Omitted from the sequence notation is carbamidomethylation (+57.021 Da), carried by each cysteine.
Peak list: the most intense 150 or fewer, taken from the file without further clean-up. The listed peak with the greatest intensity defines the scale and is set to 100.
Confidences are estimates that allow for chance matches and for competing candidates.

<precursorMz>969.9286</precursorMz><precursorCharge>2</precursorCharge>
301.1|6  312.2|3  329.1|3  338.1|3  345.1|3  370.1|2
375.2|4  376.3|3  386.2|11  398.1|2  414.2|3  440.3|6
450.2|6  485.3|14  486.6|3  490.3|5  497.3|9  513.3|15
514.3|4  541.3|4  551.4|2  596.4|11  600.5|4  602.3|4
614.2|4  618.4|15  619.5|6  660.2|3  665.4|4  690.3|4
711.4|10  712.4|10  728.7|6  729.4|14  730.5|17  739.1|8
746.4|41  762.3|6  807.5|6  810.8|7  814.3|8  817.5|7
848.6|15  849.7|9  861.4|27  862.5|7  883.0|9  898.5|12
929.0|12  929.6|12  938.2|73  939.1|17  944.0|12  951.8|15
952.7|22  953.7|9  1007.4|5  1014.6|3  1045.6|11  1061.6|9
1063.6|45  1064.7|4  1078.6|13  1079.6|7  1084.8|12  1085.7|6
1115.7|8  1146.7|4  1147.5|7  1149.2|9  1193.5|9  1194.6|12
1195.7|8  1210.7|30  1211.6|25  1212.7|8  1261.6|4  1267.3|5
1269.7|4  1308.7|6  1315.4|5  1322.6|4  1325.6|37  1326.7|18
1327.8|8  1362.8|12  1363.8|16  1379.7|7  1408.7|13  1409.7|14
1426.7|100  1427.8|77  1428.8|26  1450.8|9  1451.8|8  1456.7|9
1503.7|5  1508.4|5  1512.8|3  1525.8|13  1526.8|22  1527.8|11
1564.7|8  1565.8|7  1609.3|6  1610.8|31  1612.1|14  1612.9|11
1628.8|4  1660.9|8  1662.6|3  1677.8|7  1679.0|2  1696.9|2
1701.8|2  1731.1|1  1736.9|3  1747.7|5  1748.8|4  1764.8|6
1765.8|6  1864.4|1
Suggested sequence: WGGLVTDM[+15.9949]SDDQQDISR 0.99
Modified residues: oxidation on M8
Chemical formula: C79H123N23O32S
Calculated monoisotopic mass: 1937.8425 Da
Explained intensity: 47%
Backbone bonds with an ion: 13 of 16
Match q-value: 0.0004
Measured neutral mass: 1937.843 Da
Peak annotations: 301.1 b(3), 375.2 y(3), 386.2 a(4), 414.2 b(4), 490.3 y(4), 513.3 b(5), 514.3 b(5) iso1, 596.4 b(6)-H2O, 618.4 y(5), 619.5 y(5) iso1, 711.4 b(7)-H2O, 729.4 b(7), 746.4 y(6), 848.6 y(15)++, 861.4 y(7), 862.5 y(7) iso1, 1045.6 y(9)-H2O, 1063.6 y(9), 1064.7 y(9) iso1, 1078.6 b(10), 1079.6 b(10) iso1, 1193.5 b(11), 1210.7 y(10), 1211.6 y(10) iso1, 1325.6 y(11), 1326.7 y(11) iso1, 1408.7 y(12)-H2O, 1409.7 y(12)-NH3, 1426.7 y(12), 1427.8 y(12) iso1, 1525.8 y(13), 1564.7 b(14), 1565.8 b(14) iso1, 1736.9 a(16), 1747.7 b(16)-NH3, 1748.8 b(16)-NH3 iso1, 1764.8 b(16), 1765.8 b(16) iso1

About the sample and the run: The sample was prepared from Populus tremula x Populus alba. The sample: strain: INRA 717-1B4; material: leaf; extract: chitin bead affinity pull-down, SDS-PAGE gel slice in-gel tryptic digest. Digested with trypsin. Measurements were performed with LTQ Orbitrap Velos as the instrument. Fragment tolerance: 0.5 m/z.